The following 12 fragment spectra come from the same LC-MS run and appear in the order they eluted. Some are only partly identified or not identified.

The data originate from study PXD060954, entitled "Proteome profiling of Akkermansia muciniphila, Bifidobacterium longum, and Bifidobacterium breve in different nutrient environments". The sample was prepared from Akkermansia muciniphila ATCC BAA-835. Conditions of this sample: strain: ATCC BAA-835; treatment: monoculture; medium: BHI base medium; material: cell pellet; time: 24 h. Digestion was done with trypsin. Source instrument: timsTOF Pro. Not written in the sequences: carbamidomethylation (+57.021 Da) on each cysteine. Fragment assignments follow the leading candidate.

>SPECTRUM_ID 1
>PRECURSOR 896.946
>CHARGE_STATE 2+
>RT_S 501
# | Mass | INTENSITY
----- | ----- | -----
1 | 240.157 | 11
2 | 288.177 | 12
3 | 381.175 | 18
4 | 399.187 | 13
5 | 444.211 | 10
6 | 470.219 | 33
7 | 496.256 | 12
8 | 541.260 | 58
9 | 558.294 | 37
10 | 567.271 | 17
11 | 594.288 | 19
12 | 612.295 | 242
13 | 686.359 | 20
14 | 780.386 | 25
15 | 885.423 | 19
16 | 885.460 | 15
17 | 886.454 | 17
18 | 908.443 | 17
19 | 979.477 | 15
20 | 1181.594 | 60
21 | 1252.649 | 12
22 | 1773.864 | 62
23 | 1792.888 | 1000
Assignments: 558.294 y6 | 686.359 y7 | 885.460 y9 | 1181.594 y12 | 1252.649 y13 | 399.187 b4 | 470.219 b5 | 541.260 b6 | 612.295 b7 | 780.386 b9 | 908.443 b10 | 979.477 b11 | 381.175 b4-H2O | 594.288 b7-H2O | 1792.888 precursor
First choice: PATEAAAPAQAQQPATGGR
Reliability: 99%
Bonds covered: 9 of 18
From protein: Small ribosomal subunit protein uS5 (rpsE, A0A2N8I790)
Residues the ladder does not order: P1-E4, P8-A9, P14-R19

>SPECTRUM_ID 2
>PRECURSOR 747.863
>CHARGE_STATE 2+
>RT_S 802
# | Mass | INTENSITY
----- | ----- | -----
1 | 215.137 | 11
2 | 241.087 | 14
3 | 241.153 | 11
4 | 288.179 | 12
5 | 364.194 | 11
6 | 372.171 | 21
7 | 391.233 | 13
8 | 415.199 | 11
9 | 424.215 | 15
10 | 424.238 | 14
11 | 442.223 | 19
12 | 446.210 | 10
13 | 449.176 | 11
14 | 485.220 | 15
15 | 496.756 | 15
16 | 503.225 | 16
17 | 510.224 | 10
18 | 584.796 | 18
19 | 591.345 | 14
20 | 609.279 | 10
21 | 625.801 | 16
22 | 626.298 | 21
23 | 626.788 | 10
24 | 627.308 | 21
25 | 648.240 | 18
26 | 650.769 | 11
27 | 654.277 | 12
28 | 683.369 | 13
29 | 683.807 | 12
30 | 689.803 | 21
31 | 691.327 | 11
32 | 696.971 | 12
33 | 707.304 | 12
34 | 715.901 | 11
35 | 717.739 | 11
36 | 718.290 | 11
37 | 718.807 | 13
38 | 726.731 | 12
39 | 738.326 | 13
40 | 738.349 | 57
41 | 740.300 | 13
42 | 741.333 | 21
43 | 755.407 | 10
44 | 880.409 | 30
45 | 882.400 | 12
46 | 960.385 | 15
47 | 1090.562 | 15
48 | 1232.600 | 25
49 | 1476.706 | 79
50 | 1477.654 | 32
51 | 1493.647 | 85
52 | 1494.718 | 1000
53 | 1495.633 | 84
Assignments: 1090.562 y11 | 625.801 y12 2+ | 648.240 b5 | 1232.600 y12-H2O | 960.385 b9-H2O | 1494.718 precursor | 626.298 y12 2+ isotope
First choice: PFCQDTGTATIVGK
Reliability: 60%

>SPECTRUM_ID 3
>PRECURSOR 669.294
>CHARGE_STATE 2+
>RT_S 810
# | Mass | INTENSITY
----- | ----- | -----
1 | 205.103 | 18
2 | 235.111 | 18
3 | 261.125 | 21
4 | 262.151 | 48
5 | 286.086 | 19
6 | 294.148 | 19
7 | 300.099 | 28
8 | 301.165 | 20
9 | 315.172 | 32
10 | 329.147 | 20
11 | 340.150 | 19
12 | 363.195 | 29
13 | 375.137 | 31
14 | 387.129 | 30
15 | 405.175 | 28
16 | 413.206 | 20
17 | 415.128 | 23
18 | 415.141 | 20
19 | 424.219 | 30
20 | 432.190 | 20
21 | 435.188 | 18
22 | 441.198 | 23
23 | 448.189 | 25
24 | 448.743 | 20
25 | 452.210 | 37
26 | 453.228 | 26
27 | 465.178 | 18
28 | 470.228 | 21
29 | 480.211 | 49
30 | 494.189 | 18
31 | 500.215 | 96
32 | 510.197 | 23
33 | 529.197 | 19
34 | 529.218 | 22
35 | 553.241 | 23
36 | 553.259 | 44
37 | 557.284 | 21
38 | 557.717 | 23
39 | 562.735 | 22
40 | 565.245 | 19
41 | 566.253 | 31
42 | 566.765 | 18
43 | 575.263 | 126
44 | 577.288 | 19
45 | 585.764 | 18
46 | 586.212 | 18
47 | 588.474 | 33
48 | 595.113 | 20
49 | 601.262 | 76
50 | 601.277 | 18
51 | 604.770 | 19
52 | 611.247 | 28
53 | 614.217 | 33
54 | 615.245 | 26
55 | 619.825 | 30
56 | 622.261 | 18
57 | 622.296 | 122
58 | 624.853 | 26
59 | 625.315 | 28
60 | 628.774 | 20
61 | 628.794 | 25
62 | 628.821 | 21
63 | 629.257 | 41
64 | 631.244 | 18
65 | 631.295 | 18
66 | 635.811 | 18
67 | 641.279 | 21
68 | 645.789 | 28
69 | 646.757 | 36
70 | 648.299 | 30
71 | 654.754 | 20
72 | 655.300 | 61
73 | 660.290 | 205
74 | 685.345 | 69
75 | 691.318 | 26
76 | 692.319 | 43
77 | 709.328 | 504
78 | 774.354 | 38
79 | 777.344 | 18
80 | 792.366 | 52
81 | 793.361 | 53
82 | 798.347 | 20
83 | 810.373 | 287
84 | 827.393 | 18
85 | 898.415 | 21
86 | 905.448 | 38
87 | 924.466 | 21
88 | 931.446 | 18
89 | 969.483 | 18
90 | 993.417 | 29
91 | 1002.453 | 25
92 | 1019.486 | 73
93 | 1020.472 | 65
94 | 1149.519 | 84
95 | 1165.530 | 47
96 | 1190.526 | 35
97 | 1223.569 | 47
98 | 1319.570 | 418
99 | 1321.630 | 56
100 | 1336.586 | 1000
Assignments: 262.151 y2 | 363.195 y3 | 622.296 y5 | 709.328 y6 | 810.373 y7 | 1020.472 y9 | 1149.519 y10 | 575.263 y10 2+ | 415.128 b4 | 629.257 b6 | 691.318 y6-H2O | 792.366 y7-H2O | 905.448 y8-H2O | 453.228 y8-H2O 2+ | 566.253 y10-H2O 2+ | 300.099 b3-H2O | 510.197 b5-H2O | 611.247 b6-H2O | 387.129 a4 | 601.262 a6 | 660.290 precursor-H2O 2+ | 340.150 EN[-17.0265]L internal | 441.198 EN[-17.0265]LT internal
First choice: GMEN[-17.0265]LTSCVTSR
Reliability: 75%

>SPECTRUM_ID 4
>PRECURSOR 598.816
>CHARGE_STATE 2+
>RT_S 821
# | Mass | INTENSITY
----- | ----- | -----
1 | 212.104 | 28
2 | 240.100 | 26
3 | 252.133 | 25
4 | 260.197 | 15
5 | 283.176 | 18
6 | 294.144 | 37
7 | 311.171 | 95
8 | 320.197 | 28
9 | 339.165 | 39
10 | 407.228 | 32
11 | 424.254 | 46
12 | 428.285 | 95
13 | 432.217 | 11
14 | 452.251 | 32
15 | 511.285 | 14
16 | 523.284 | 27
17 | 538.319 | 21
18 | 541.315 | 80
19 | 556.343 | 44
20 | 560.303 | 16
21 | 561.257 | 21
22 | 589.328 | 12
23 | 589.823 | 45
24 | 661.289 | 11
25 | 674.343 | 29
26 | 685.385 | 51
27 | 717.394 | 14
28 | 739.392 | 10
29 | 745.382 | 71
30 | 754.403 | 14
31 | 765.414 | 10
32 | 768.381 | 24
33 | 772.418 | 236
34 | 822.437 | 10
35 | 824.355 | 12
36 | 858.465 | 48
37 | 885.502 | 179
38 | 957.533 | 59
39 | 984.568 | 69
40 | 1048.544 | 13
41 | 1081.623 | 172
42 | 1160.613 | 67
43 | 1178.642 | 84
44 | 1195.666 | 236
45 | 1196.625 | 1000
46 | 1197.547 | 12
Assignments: 432.217 y3 | 561.257 y4 | 674.343 y5 | 745.382 y6 | 858.465 y7 | 957.533 y8 | 240.100 b2 | 339.165 b3 | 452.251 b4 | 523.284 b5 | 765.414 b7 | 212.104 a2 | 311.171 a3 | 424.254 a4 | 589.823 precursor-H2O 2+ | 1196.625 precursor
First choice: QE[-18.0106]VIALEQER
Reliability: 75%

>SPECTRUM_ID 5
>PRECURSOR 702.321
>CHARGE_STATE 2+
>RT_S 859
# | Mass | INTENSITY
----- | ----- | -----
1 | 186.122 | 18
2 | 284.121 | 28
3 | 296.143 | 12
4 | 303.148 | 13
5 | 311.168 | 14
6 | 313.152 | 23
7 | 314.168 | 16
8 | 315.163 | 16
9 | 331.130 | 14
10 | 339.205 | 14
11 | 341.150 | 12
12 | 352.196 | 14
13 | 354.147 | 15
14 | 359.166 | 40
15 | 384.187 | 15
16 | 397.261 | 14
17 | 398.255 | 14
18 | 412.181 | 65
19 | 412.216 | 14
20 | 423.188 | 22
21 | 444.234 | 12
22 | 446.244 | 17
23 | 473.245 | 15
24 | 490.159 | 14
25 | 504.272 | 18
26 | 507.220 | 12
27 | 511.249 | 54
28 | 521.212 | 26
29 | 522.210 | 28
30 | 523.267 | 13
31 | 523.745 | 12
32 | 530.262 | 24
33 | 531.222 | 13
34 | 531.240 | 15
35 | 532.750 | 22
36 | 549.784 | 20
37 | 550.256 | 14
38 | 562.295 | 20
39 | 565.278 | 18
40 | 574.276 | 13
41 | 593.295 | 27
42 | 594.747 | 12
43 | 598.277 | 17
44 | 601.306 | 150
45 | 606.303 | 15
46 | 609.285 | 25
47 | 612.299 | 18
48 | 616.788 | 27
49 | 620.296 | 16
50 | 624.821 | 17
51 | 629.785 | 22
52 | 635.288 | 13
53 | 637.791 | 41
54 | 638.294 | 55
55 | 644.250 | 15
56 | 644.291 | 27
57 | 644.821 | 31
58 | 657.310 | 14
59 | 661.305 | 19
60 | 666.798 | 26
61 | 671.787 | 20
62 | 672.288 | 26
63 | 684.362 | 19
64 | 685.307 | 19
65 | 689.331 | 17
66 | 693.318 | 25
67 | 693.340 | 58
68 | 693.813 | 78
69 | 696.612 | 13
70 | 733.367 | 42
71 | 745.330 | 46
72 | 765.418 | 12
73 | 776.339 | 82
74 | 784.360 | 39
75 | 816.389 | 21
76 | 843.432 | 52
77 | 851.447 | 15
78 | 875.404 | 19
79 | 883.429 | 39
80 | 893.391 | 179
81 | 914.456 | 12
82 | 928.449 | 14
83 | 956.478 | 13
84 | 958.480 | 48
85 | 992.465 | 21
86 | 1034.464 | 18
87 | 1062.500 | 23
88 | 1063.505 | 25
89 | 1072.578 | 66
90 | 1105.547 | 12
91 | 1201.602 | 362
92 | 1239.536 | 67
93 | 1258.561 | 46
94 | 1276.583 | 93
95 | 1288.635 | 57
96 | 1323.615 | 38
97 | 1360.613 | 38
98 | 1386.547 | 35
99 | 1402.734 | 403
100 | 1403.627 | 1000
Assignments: 521.212 y4 | 733.367 y6 | 893.391 y7 | 992.465 y8 | 1063.505 y9 | 638.294 y11 2+ | 666.798 y12 2+ | 341.150 b4 | 412.181 b5 | 511.249 b6 | 784.360 b8 | 883.429 b9 | 523.745 y9-NH3 2+ | 1258.561 y11-NH3 | 629.785 y11-NH3 2+ | 313.152 a4 | 384.187 a5 | 693.318 precursor-H2O 2+ | 693.813 precursor-NH3 2+ | 1403.627 precursor
First choice: AGT[-18.0106]EAVCLVCDAR
Reliability: 65%
Alternatives: AGTE[-18.0106]AVCLVCDAR, 25%
The fragments leave the site open.
From protein: MotA/TolQ/ExbB proton channel (Amuc_0287, B2UMS3)

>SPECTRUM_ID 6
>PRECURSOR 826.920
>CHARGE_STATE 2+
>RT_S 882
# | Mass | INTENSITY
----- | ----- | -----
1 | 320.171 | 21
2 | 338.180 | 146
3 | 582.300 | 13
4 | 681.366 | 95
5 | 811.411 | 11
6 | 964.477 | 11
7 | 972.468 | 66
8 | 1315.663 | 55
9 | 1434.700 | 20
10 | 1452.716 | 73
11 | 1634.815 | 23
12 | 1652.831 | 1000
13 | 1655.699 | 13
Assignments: 972.468 y9 | 1315.663 y12 | 1452.716 y13 | 338.180 b3 | 582.300 b5 | 681.366 b6 | 964.477 b9 | 1434.700 y13-H2O | 320.171 b3-H2O | 1652.831 precursor
First choice: SLHPFVPADQSEGIR
Reliability: 90%
Bonds covered: 5 of 14
From protein: Glycine dehydrogenase (decarboxylating) (gcvP, B2UNH4)
Residues the ladder does not order: S1-L2, P4-F5, P7-D9, Q10-R15

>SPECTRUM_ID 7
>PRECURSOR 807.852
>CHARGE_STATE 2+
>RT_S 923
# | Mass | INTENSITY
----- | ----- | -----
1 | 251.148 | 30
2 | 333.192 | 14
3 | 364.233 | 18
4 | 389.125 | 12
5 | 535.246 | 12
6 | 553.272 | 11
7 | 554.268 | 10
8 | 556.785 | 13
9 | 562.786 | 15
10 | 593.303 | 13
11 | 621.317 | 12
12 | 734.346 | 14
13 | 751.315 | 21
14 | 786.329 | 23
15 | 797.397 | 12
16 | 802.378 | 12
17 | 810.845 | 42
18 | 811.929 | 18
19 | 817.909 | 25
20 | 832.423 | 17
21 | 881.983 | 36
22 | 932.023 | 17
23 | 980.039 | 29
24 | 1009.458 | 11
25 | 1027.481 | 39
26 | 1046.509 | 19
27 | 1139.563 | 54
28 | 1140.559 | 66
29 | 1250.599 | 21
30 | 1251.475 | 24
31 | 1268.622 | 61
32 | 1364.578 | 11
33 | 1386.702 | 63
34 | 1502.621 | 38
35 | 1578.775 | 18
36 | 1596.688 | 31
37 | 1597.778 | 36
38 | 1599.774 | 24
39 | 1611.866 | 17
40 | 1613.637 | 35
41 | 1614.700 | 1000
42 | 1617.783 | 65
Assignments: 333.192 y2 | 1251.475 y11 | 751.315 y13 2+ | 251.148 b2 | 364.233 b3 | 593.303 b6 | 1614.700 precursor
First choice: IHIGGDECPMGDWK
Reliability: 75%

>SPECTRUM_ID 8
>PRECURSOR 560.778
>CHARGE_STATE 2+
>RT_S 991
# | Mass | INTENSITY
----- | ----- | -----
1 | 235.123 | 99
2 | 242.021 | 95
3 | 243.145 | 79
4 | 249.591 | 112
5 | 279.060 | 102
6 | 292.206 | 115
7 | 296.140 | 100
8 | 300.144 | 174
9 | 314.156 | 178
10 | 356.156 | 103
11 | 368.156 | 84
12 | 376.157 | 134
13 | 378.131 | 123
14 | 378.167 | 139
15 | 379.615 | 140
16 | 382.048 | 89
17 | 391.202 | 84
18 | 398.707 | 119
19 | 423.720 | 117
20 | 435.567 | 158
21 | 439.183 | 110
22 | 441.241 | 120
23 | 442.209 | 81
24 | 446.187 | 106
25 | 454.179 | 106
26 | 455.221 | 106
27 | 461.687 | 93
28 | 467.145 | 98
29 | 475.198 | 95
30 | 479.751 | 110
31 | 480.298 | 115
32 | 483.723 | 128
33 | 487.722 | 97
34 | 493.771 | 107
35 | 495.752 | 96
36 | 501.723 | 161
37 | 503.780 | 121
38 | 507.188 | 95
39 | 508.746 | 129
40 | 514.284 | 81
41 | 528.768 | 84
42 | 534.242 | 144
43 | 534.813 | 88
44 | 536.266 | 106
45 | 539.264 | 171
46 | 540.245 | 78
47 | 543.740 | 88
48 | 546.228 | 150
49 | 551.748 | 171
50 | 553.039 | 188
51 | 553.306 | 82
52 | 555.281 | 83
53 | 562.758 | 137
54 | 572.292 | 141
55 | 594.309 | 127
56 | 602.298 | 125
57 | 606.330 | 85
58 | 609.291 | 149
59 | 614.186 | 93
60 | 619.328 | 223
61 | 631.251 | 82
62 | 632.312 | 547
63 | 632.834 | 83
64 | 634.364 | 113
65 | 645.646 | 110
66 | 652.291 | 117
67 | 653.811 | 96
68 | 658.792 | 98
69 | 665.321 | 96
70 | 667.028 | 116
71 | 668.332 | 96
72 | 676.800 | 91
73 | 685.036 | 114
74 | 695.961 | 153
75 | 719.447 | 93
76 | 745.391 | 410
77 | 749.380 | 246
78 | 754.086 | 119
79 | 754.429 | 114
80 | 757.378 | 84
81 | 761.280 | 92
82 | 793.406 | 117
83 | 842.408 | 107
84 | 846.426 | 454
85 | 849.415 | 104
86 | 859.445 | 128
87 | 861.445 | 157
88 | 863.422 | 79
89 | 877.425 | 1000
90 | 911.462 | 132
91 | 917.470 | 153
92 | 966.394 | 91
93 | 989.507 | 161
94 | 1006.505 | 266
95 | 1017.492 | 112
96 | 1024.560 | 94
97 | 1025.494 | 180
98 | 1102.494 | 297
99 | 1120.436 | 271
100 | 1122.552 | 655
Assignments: 632.312 y5 | 745.391 y6 | 859.445 y7 | 1006.505 y8 | 376.157 b3 | 243.145 y2-H2O | 842.408 b7-H2O
First choice: NFNLGWQNK
Reliability: 70%

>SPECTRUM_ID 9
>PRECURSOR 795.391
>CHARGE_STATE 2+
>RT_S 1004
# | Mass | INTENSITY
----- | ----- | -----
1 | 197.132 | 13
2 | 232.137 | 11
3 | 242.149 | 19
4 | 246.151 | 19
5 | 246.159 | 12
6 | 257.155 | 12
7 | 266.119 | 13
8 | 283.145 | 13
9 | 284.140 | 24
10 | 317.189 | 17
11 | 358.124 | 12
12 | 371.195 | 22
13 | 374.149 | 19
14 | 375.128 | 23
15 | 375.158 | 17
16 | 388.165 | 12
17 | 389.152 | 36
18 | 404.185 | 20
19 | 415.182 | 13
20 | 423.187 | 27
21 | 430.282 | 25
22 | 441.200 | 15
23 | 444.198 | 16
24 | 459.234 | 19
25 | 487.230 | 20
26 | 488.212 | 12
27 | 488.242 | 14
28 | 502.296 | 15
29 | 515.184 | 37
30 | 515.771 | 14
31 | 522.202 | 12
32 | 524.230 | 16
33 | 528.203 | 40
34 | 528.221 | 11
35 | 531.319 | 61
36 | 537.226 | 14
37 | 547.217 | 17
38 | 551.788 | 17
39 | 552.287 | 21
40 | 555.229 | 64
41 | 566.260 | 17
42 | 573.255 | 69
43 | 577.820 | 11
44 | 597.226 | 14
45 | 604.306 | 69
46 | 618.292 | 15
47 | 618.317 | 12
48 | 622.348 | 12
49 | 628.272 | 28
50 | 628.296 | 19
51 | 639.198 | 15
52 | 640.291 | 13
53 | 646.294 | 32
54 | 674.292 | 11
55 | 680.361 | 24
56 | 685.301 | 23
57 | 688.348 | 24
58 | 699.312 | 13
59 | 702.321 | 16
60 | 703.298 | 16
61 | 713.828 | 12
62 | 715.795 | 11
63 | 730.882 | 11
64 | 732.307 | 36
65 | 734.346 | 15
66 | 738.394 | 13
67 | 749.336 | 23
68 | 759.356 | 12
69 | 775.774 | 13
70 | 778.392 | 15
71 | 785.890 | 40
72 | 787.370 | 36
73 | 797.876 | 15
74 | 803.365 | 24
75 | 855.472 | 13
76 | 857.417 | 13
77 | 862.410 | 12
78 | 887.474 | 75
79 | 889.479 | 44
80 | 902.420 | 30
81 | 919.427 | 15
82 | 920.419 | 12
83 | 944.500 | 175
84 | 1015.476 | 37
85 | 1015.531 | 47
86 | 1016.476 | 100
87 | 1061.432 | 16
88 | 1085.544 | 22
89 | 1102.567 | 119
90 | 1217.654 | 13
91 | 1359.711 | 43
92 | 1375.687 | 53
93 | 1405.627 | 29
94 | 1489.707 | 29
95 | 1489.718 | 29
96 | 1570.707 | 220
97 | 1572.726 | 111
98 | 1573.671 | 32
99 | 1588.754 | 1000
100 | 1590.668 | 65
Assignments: 246.159 y2 | 317.189 y3 | 430.282 y4 | 531.319 y5 | 887.474 y8 | 944.500 y9 | 1015.531 y10 | 1102.567 y11 | 551.788 y11 2+ | 1375.687 y13 | 688.348 y13 2+ | 375.128 b3 | 488.212 b4 | 646.294 b6 | 703.298 b7 | 1085.544 y11-NH3 | 628.272 b6-H2O | 685.301 b7-H2O | 618.292 a6 | 552.287 y11 2+ isotope
First choice: VN[+0.9840]CISAGPMQTLAAR
Reliability: 95%
Bonds covered: 10 of 14
From protein: Enoyl-[acyl-carrier-protein] reductase [NADH] (Amuc_1642, B2UM18)
Residues the ladder does not order: V1-N2, P8-Q10, A14-R15

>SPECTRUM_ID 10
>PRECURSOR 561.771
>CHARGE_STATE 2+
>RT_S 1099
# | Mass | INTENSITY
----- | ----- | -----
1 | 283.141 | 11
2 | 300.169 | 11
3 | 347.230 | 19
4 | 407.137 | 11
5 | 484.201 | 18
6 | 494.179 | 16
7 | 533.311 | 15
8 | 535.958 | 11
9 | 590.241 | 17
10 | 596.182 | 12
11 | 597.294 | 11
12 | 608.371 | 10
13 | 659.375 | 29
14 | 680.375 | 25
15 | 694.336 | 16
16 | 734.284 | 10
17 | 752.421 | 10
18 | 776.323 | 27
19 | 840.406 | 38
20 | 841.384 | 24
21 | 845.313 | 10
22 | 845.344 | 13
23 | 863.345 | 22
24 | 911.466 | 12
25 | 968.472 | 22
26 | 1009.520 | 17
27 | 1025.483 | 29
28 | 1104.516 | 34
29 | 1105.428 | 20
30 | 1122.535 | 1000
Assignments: 347.230 y3 | 533.311 y4 | 680.375 y5 | 840.406 y6 | 968.472 y7 | 1025.483 y8 | 283.141 b3 | 590.241 b5 | 776.323 b6 | 863.345 b7 | 845.344 b7-H2O | 1122.535 precursor
First choice: PGQCFWSIK
Reliability: 99%
Bonds covered: 7 of 8
From protein: Fibronectin type-III domain-containing protein (Amuc_1593, B2ULM6)
Residues the ladder does not order: I8-K9

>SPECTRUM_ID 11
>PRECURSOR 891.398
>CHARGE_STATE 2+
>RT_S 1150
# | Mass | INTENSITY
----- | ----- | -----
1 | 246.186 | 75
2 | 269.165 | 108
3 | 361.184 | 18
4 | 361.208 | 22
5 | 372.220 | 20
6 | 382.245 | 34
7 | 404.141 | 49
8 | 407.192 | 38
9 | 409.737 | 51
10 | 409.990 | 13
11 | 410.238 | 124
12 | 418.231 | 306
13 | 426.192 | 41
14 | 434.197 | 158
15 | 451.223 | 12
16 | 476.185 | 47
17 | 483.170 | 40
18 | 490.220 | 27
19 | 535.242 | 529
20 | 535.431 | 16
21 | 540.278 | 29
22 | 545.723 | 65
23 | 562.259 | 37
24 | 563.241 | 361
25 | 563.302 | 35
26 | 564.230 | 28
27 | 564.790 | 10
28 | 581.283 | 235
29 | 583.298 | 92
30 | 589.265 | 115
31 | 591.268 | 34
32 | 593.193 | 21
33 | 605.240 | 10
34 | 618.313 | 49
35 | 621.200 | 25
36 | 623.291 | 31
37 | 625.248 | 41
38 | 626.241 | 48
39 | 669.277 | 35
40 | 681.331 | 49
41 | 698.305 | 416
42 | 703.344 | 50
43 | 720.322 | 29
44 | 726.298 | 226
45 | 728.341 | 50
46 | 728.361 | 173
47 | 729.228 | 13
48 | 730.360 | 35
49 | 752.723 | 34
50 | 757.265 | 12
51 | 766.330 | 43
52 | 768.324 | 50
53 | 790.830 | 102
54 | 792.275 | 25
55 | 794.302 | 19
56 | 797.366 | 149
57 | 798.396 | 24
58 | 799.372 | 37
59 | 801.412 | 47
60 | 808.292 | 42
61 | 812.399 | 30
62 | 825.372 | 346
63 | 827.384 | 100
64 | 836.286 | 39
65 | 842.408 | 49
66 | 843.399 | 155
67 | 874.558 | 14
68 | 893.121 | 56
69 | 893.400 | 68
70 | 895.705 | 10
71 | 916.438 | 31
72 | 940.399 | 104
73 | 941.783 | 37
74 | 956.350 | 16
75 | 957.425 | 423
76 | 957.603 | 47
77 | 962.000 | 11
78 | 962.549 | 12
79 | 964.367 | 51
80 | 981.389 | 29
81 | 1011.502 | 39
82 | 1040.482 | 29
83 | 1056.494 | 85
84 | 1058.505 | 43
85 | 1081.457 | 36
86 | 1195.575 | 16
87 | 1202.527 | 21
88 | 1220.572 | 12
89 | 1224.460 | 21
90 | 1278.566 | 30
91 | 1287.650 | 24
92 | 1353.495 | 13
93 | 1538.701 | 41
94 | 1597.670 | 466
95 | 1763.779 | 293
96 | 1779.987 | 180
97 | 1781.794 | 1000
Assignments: 246.186 y2 | 361.208 y3 | 418.231 y4 | 581.283 y5 | 728.361 y6 | 842.408 y7 | 957.425 y8 | 1056.494 y9 | 1597.670 y13 | 410.238 b4 | 563.241 b5 | 726.298 b6 | 825.372 b7 | 940.399 b8 | 1202.527 y10-NH3 | 790.830 y13-NH3 2+ | 382.245 a4 | 535.242 a5 | 698.305 a6 | 1781.794 precursor
First choice: LAPQEYVDNFYGDVK, carrying an aluminium ion in place of three protons (+23.958 Da) at an undetermined site
Reliability: 90%
From protein: Thioredoxin domain (Amuc_0147, B2ULU7)

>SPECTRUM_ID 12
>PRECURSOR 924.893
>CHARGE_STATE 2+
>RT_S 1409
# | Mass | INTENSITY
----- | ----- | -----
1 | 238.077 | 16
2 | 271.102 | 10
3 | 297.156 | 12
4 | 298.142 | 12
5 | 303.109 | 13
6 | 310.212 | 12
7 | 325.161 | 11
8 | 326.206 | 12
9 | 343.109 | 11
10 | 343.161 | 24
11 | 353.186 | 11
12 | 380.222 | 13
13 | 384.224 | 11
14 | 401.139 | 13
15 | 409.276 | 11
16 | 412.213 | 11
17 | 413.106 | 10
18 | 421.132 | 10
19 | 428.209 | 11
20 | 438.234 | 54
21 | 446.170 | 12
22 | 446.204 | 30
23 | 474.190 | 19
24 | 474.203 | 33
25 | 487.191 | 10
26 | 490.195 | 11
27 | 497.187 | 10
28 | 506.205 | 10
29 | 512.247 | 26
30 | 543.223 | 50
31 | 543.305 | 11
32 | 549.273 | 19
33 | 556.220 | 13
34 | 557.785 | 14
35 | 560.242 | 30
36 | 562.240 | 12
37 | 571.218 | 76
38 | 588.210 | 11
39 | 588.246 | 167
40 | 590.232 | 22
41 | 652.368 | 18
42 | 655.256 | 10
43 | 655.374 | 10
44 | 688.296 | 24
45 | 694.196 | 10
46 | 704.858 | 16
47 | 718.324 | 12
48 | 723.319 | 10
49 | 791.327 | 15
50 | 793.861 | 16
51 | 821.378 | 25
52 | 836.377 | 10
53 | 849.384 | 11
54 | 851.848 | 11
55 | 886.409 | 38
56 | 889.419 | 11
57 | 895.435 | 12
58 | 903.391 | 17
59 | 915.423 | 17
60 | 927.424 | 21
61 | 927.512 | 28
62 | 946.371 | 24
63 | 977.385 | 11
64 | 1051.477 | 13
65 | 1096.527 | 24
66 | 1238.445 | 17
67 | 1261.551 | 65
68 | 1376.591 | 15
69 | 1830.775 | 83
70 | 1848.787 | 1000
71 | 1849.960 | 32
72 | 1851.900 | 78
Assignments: 438.234 y4 | 886.409 y7 | 1261.551 y10 | 688.296 y11 2+ | 474.203 b5 | 588.246 b6 | 343.109 b4-H2O | 571.218 b6-NH3 | 946.371 b9-NH3 | 446.204 a5 | 1848.787 precursor
First choice: MGN[+0.9840]GLNPDYDFWSFGK
Reliability: 60%
Alternatives: MGNGLN[+0.9840]PDYDFWSFGK, 5%
The fragments leave the site open.